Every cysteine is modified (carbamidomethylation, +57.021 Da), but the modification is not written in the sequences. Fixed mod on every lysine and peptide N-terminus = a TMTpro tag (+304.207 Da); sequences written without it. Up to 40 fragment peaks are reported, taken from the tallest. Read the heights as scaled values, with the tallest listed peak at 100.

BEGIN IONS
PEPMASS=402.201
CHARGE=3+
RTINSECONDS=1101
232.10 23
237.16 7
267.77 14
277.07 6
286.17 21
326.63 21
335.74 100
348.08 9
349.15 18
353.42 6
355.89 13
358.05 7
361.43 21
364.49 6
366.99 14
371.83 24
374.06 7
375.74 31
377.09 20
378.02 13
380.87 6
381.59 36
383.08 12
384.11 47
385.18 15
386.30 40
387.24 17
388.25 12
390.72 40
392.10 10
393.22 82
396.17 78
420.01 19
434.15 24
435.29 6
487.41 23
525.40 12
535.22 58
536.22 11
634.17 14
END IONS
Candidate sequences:
#1 DDVHSDGR (prob. 95%)
Mods: only the fixed ones
Molecular formula: C42[13C]7H78N14[15N]2O19
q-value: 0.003
Measured neutral mass: 1203.581 Da
Cleavage: one end was not made by the enzyme
Stretches of unproven order: S5-D6, G7-R8
What each peak is: y2 at 232.10, y5-H2O++ at 277.07, y5++ at 286.17, y6++ at 335.74, b4++ at 386.30, y7++ at 393.22, prec-H2O+++ at 396.17, y4 at 434.15, y4 13C at 435.29, b6++ at 487.41, b2 at 535.22, b2 13C at 536.22

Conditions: Sampled organism(s): Homo sapiens. Digested with trypsin. The spectra come from Orbitrap Fusion Lumos, and fragmentation was by CID. Low-resolution MS/MS; allow 0.5 m/z on fragment masses.